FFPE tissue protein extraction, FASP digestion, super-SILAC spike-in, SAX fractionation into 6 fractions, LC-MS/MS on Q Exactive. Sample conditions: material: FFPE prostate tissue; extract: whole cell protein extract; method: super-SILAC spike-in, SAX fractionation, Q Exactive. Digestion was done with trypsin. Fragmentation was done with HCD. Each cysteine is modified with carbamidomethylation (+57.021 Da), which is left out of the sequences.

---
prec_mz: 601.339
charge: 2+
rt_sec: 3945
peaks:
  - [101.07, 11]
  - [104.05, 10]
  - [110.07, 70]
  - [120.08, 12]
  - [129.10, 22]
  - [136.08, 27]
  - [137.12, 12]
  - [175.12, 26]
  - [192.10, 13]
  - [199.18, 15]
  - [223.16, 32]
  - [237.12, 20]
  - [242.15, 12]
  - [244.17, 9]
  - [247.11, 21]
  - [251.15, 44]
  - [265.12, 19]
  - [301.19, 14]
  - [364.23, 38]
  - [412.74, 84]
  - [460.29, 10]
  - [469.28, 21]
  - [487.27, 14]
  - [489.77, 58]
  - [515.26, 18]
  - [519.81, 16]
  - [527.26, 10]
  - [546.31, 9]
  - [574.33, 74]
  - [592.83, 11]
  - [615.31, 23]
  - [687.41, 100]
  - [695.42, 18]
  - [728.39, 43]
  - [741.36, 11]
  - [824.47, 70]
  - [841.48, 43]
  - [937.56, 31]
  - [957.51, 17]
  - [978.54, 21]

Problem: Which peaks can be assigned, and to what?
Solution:
110.07 → immonium H
136.08 → immonium Y
175.12 → y(1)
223.16 → internal-LH-CO
237.12 → a(2)
247.11 → b(2)-H2O
251.15 → internal-LH
265.12 → b(2)
364.23 → internal-LHI
412.74 → y(7)++
460.29 → y(4)
469.28 → y(8)++
487.27 → a(4)
515.26 → b(4)
519.81 → y(9)++
574.33 → y(5)
687.41 → y(6)
824.47 → y(7)
937.56 → y(8)

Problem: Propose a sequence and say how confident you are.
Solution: {"YTLHINTLAR": "99%"}

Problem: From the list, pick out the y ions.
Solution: y1, y4, y5, y6, y7, y8 and y9.

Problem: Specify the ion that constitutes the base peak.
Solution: m/z 687.41 is labelled y(6), which refers to the last 6 residues (INTLAR), charge 1+.

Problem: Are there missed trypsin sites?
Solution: Zero missed sites.